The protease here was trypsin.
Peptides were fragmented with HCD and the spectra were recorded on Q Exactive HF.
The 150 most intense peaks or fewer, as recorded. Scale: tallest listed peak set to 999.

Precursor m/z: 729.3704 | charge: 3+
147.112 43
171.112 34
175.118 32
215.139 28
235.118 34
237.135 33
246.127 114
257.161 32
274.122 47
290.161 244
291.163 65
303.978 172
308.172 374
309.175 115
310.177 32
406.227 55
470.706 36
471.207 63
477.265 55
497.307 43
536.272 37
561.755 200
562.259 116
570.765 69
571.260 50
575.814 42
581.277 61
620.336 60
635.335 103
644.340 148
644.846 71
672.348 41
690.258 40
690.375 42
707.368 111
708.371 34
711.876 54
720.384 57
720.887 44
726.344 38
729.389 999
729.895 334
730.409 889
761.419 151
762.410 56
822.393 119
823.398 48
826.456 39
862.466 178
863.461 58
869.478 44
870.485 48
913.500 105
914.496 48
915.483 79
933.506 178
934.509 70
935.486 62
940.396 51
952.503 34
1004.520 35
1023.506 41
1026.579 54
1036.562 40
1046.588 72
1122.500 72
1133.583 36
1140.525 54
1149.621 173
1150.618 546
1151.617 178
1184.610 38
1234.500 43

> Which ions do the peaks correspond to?
147.112 y1
406.227 y4
477.265 y5
761.419 y8
862.466 y9
933.506 y10
1046.588 y11
274.122 b2
581.277 b5
940.396 b8
470.706 b8^2
1140.525 b10
570.765 b10^2
915.483 y10-H2O
1004.520 y20-H2O^2
1122.500 b10-H2O
561.755 b10-H2O^2
246.127 a2
308.172 int. AVH
309.175 int. AVH 13C
310.177 int. AVH 13C2
562.259 b10-H2O^2 13C
934.509 y10 13C

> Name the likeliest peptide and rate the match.
C(cam)LAVHPDM(ox)VTIATGQVAGTTK (0.99)